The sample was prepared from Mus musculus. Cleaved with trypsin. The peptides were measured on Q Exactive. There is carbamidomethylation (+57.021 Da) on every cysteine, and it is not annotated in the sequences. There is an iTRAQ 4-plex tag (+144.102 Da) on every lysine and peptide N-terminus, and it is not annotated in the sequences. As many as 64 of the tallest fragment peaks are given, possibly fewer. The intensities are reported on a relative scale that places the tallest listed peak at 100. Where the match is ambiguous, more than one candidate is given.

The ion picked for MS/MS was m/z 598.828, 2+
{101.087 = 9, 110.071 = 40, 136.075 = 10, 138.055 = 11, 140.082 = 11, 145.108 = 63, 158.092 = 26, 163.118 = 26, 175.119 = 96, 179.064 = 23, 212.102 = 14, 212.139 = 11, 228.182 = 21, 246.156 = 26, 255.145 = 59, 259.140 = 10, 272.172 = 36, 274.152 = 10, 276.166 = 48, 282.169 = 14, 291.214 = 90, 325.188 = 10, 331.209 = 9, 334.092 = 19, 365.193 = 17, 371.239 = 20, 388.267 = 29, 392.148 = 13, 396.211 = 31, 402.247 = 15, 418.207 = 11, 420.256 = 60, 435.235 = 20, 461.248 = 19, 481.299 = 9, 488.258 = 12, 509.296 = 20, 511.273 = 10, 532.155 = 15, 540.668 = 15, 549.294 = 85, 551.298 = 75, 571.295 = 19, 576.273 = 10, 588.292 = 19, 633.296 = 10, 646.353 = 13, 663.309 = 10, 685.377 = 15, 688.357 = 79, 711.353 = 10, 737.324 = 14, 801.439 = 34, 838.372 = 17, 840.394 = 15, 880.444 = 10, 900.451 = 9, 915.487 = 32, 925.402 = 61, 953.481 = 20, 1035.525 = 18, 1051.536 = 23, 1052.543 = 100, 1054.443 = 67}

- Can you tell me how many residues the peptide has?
  Its length is 7 residues.

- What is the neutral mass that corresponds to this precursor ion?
  Taking the proton mass 1.00728 off the m/z and then multiplying by 2 gives 1195.641 Da.

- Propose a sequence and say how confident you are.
  1. HNLHMEK (confident)

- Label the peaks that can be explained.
  291.214 y1+, 420.256 y2+, 551.298 y3+, 688.357 y4+, 801.439 y5+, 915.487 y6+, 282.169 b1+, 396.211 b2+, 509.296 b3+, 646.353 b4+, 402.247 y2-H2O+, 481.299 a3+, 365.193 int. NLH, 110.071 imm H, 145.108 tag ion